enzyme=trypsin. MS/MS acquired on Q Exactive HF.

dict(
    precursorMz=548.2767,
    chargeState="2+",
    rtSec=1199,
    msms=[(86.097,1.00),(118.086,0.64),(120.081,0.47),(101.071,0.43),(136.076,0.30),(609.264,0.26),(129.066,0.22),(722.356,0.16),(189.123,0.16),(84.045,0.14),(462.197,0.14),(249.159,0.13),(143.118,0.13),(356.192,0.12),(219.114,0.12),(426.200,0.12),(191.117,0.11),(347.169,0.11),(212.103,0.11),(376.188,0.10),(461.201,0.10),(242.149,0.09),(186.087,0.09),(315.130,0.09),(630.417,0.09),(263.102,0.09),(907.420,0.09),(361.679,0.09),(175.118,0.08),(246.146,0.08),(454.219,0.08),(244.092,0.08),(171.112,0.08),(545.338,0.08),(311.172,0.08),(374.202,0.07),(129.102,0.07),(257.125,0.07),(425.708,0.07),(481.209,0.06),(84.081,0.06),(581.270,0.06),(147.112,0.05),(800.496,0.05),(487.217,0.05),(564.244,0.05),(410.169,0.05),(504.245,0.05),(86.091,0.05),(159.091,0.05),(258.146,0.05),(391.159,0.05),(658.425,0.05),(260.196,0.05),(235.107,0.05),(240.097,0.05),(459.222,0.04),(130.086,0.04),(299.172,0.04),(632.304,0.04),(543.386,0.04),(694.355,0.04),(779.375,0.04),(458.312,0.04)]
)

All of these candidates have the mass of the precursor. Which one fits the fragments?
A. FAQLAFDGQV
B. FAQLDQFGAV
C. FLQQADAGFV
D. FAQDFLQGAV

It is D, FAQDFLQGAV. Looking at matched b and y ions, we get 4 for A, 6 for B, 1 for C and 10 for D.

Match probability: 0.99
Matched peaks:
118.086: y1 +V
189.123: y2 +A
246.146: y3 +G
374.202: y4 +Q
219.114: b2 +FA
347.169: b3 +Q
462.197: b4 +D
609.264: b5 +F
722.356: b6 +L
907.420: b8 +QG
171.112: y2-H2O
356.192: y4-H2O
191.117: a2
581.270: a5
694.355: a6
129.066: int(GA)
186.087: int(QG)
235.107: int(DF-CO)
242.149: int(LQ)
244.092: int(QD)
257.125: int(QGA)
263.102: int(DF)
299.172: int(LQG)
315.130: int(AQD)
376.188: int(DFL)
391.159: int(QDF)
504.245: int(QDFL)
84.045: imm(Q-NH3)
86.097: imm(L/I)
101.071: imm(Q)
120.081: imm(F)